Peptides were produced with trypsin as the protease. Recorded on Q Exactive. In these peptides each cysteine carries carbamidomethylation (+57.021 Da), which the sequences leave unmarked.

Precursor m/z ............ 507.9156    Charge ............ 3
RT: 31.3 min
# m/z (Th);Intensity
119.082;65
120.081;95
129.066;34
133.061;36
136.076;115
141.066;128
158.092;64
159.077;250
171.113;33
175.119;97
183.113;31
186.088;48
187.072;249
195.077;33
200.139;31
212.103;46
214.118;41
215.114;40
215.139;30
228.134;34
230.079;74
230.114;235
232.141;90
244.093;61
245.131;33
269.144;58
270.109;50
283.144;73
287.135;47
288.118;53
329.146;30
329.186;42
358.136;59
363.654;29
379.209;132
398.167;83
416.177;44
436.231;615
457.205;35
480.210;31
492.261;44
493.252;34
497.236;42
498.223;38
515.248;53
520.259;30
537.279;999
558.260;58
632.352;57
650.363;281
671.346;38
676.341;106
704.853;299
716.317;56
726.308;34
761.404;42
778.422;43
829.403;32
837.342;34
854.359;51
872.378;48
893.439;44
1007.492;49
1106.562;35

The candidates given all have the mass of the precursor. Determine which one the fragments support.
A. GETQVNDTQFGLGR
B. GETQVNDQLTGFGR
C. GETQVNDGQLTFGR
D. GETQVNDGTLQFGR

Answer: B (GETQVNDQLTGFGR). Compare the matched b and y ions: 10 for A, 15 for B, 11 for C and 11 for D.

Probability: 99%
Explained peaks:
175.119  y1 +R
232.141  y2 +G
379.209  y3 +F
436.231  y4 +G
537.279  y5 +T
269.144  y5(2+)
650.363  y6 +L
778.422  y7 +Q
1007.492  y9 +ND
1106.562  y10 +V
187.072  b2 +GE
288.118  b3 +T
416.177  b4 +Q
515.248  b5 +V
872.378  b8 +NDQ
158.092  y1-NH3
215.114  y2-NH3
632.352  y6-H2O
270.109  b3-H2O
398.167  b4-H2O
497.236  b5-H2O
498.223  b5-NH3
726.308  b7-H2O
854.359  b8-H2O
159.077  a2
200.139  int(QV-CO)
212.103  int(TQ-H2O)
214.118  int(VN)
215.139  int(LT)
228.134  int(QV)
230.079  int(ND)
230.114  int(TQ)
244.093  int(DQ)
329.146  int(VND)
329.186  int(TQV)
358.136  int(NDQ)
457.205  int(QVND)
120.081  imm F